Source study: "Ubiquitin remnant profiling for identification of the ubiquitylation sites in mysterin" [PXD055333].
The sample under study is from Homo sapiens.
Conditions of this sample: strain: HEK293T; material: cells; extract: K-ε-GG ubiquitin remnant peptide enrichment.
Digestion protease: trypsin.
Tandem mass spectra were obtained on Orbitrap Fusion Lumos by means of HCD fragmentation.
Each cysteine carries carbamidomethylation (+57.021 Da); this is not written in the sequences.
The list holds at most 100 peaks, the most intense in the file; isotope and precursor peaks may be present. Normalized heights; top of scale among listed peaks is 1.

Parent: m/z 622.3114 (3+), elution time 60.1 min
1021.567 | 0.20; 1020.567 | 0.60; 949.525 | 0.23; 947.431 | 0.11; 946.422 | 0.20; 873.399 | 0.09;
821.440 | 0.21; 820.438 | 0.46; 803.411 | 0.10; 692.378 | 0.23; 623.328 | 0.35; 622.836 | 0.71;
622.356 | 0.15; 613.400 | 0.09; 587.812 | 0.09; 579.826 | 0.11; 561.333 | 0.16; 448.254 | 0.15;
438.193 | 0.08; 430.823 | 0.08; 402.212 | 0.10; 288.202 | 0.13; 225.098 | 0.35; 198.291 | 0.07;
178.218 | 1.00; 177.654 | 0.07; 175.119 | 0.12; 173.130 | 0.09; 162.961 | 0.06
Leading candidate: NK[+114.0429]SSSQEAVQMLSSVR
Reliability: 90%
Calculated mass: 1863.9109 Da
Bond coverage: 7 of 15
Species: Homo sapiens
Neutral mass: 1863.912 Da
Assigned peaks: 820.438 y7; 692.378 y6; 821.440 y7 isotope; 946.422 b8; 561.333 y5; 448.254 y4; 175.119 y1; 947.431 b8 isotope; 402.212 y7-NH3^2+; 803.411 y7-NH3; 438.193 b7^2+